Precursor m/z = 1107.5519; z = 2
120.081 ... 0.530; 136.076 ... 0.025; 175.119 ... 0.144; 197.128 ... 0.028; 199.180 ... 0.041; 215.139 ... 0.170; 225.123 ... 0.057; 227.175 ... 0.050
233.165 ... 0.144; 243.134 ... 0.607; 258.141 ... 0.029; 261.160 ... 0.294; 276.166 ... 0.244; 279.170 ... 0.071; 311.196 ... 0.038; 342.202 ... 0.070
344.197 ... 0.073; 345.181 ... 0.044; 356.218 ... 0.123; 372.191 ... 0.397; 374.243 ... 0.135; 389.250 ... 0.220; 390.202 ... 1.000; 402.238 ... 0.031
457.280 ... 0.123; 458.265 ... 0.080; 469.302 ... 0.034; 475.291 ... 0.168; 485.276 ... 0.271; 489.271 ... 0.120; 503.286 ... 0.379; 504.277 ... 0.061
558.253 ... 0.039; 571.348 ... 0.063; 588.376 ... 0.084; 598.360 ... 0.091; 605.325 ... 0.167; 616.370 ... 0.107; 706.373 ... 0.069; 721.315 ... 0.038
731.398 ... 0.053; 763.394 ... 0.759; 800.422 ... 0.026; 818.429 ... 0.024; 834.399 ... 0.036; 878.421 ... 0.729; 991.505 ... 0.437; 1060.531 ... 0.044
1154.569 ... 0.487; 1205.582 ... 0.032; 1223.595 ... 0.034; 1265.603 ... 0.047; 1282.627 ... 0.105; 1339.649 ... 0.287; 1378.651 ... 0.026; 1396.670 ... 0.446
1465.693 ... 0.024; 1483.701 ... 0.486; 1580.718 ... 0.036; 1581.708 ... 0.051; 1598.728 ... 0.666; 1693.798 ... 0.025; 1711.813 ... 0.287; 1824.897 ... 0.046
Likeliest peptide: ELFLLDSGGQYIDGTTDITR
How sure: 0.99
Could also be: -
Molecular formula: C97H152N24O35
Intensity explained: 93%
Bonds covered: 18 of 19
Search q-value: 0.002
Neutral mass: 2213.089 Da
Stretches of unproven order: E1-L2
Interpreted peaks: {"imm. F": 120.081, "imm. Y": 136.076, "y1": 175.119, "LL-28 internal": 199.180, "a2": 215.139, "b2-18": 225.123, "LL internal": 227.175, "LF-28 internal": 233.165, "b2": 243.134, "LF internal": 261.160, "y2": 276.166, "LLD internal": 342.202, "b3-18": 372.191, "LFL internal": 374.243, "y3": 389.250, "b3": 390.202, "a4": 475.291, "b4-18": 485.276, "FLLD internal": 489.271, "b4": 503.286, "y4": 504.277, "a5": 588.376, "b5-18": 598.360, "y5": 605.325, "b5": 616.370, "y6": 706.373, "b6": 731.398, "y7": 763.394, "b7-18": 800.422, "b7": 818.429, "y8": 878.421, "y9": 991.505, "b10": 1060.531, "y10": 1154.569, "b11-18": 1205.582, "b11": 1223.595, "y11-17": 1265.603, "y11": 1282.627, "y12": 1339.649, "y13-18": 1378.651, "y13": 1396.670, "y14-18": 1465.693, "y14": 1483.701, "y15-18": 1580.718, "y15-17": 1581.708, "y15": 1598.728, "b16-17": 1693.798, "y16": 1711.813, "y17": 1824.897}

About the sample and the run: Organism(s): Nicotiana benthamiana. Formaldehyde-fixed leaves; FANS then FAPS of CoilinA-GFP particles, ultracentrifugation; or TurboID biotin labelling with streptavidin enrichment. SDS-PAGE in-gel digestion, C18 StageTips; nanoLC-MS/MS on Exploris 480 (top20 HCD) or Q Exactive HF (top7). Experimental condition: material: leaf; extract: streptavidin-enriched biotinylated proteins; treatment: biotin labelling; method: Q Exactive HF, top7; pooled peak list. Proteins were proteolysed with trypsin. Note that fragments of known charge are reported as if singly charged.